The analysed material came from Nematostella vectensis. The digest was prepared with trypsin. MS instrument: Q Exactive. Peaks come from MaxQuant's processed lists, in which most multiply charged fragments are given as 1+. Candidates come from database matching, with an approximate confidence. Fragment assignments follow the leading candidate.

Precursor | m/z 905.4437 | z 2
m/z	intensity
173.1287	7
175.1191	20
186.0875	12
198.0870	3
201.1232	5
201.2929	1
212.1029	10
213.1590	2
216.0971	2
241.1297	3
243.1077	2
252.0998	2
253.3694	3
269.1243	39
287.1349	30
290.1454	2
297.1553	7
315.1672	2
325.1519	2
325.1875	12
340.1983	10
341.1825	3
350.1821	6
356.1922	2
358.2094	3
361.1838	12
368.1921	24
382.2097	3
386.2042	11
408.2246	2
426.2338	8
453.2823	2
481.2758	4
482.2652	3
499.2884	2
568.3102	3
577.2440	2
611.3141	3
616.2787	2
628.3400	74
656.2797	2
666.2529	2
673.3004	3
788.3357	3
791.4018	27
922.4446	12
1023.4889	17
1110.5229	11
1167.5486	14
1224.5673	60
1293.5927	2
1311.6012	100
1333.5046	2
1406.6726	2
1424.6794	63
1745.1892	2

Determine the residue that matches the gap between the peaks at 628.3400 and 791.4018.
The two peaks differ by 163.0618; this matches tyrosine (Y), residue mass 163.0633.

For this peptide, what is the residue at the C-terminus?
Residue: arginine (R).

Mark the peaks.
175.12 [y(1) +R] | 290.15 [y(2) +D] | 361.18 [y(3) +A] | 628.34 [y(6) +PGI] | 791.40 [y(7) +Y] | 922.44 [y(8) +M] | 1023.49 [y(9) +T] | 1110.52 [y(10) +S] | 1167.55 [y(11) +G] | 1224.57 [y(12) +G] | 1311.60 [y(13) +S] | 1424.68 [y(14) +L] | 186.09 [b(2) +AN] | 287.13 [b(3) +T] | 386.20 [b(4) +V] | 499.29 [b(5) +L] | 611.31 [y(6)-NH3] | 1293.59 [y(13)-H2O] | 1406.67 [y(14)-H2O] | 269.12 [b(3)-H2O] | 368.19 [b(4)-H2O] | 481.28 [b(5)-H2O] | 482.27 [b(5)-NH3] | 568.31 [b(6)-H2O] | 358.21 [a(4)] | 173.13 [TV-CO internal] | 198.09 [NT-H2O internal] | 201.12 [TV internal] | 213.16 [VL internal] | 216.10 [NT internal] | 297.16 [NTV-H2O internal] | 315.17 [NTV internal]

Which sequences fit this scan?
ANTVLSGGSTMYPGIADR, very high